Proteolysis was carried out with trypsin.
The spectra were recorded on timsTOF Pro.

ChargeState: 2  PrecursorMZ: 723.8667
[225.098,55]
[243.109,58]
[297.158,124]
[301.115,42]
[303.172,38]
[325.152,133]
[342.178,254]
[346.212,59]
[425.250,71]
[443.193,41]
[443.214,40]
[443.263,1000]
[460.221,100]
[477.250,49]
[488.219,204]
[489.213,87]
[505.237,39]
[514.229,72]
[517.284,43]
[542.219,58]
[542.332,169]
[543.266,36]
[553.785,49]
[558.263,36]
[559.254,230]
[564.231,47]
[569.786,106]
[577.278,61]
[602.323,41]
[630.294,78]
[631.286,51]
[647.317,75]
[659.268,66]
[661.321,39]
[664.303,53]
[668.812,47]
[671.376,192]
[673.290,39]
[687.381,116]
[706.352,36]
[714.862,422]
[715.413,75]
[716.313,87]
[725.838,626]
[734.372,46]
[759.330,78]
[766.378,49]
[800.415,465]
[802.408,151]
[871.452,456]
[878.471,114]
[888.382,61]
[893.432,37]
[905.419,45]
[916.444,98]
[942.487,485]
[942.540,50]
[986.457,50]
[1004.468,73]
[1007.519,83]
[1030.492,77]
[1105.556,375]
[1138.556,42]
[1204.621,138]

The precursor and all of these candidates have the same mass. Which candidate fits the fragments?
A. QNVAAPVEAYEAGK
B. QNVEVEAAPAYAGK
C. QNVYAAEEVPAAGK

C = QNVYAAEEVPAAGK. A count of matched b and y ions gives 4 for A, 4 for B and 14 for C.

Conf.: 0.99
What each peak is:
b2-H2O 225.098
b2 243.109
internal PAAG 297.158
b3-NH3 325.152
b3 342.178
y4 346.212
y5 443.263
a4 477.250
b4-NH3 488.219
b4 505.237
y6 542.332
b5-H2O 558.263
b5-NH3 559.254
b6-NH3 630.294
b6 647.317
y7 671.376
p-H2O^2+ 714.862
b7-NH3 759.330
y8 800.415
y9 871.452
b8-NH3 888.382
y10 942.487
b9-H2O 986.457
b9 1004.468
y11 1105.556
y12 1204.621